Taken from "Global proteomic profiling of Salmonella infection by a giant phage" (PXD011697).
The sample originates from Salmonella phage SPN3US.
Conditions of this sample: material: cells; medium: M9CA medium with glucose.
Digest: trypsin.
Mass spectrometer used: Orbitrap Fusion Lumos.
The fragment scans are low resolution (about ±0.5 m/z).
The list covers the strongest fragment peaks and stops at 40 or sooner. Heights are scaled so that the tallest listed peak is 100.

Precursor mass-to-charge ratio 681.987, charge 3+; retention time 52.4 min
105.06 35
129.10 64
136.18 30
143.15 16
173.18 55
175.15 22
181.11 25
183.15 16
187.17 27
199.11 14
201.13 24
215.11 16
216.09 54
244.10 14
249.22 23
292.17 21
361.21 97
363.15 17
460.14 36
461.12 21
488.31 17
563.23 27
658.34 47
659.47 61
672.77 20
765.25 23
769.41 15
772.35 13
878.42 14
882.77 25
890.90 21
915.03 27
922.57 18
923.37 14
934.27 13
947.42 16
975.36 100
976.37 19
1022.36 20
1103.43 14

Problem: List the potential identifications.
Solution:
  SQGSM[+15.9949]AVTYKPLSDSDWR (prob. 0.99)

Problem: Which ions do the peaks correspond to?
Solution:
175.15 → y1
361.21 → y2
563.23 → y4
765.25 → y6
878.42 → y7
975.36 → y8
488.31 → y8^2
1103.43 → y9
769.41 → y13^2
915.03 → y16^2
216.09 → b2
199.11 → b2-NH3
136.18 → Imm-Y
976.37 → y8 13C